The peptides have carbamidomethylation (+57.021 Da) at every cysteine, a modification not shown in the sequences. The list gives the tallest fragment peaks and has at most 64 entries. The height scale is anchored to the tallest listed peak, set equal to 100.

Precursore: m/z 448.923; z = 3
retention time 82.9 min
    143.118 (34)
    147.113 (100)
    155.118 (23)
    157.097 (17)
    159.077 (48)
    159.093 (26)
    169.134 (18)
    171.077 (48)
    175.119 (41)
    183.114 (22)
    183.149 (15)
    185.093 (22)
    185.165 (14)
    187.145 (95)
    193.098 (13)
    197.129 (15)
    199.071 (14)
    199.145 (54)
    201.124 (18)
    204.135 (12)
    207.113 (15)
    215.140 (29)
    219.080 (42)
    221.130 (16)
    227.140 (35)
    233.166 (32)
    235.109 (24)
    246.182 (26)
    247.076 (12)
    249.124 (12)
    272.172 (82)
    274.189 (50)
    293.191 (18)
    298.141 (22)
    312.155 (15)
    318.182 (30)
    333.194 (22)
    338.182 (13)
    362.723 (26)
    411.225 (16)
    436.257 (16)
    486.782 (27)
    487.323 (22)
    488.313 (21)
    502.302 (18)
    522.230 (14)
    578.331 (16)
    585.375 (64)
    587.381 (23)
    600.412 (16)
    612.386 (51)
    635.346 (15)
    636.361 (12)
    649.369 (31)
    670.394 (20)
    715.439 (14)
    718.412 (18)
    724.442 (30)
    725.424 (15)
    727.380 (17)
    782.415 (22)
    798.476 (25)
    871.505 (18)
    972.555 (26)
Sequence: SATLTFHVELVK (prob. 0.99)
Mods: none
Chemical formula: C62H101N15O18
Monoisotopic mass: 1343.7449 Da
Matched intensity: 21%
Species: Bombyx mori
Neutral mass: 1343.747 Da
Residues whose order the peaks leave open: S1-A2, T3-L4, E9-L10
Peak identities:
m/z 147.113: y1
m/z 246.182: y2
m/z 488.313: y4
m/z 587.381: y5
m/z 724.442: y6
m/z 362.723: y6(2+)
m/z 871.505: y7
m/z 436.257: y7(2+)
m/z 972.555: y8
m/z 486.782: y8(2+)
m/z 159.077: b2

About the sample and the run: Organism of origin: Bombyx mori. Sample details: material: whole animal; time: pupa, day 3 post-pupation; stage: pupa. Proteins were proteolysed with trypsin. Instrument and fragmentation method: Orbitrap Exploris 480, HCD.